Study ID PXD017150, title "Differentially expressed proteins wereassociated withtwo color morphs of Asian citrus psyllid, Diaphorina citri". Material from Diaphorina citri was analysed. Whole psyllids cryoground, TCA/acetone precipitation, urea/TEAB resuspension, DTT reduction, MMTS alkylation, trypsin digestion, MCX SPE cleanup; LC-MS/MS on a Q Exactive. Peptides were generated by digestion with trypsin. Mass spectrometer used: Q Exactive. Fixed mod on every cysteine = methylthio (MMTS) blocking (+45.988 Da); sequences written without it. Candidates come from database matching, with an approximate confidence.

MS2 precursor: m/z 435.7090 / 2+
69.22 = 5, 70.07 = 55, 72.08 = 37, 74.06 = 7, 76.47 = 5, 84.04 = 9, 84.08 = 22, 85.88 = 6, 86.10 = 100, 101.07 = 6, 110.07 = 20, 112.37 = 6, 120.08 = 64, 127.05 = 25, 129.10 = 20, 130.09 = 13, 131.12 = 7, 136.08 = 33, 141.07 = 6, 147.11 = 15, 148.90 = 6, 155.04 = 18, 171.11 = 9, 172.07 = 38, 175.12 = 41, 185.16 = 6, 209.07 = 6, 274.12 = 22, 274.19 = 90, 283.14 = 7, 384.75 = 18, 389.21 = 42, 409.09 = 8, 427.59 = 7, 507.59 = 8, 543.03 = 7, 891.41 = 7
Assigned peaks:
- 175.12: y1
- 274.19: y2
- 389.21: y3
- 172.07: b2
- 155.04: b2-17
- 72.08: immonium V
- 120.08: immonium F
- 136.08: immonium Y
Candidate peptides: {"GNFYDVR": "fairly confident, 90%"}
PTMs: none
Molecular formula: C39H55N11O12
Protein's organism: Diaphorina citri
Measured neutral mass: 869.403 Da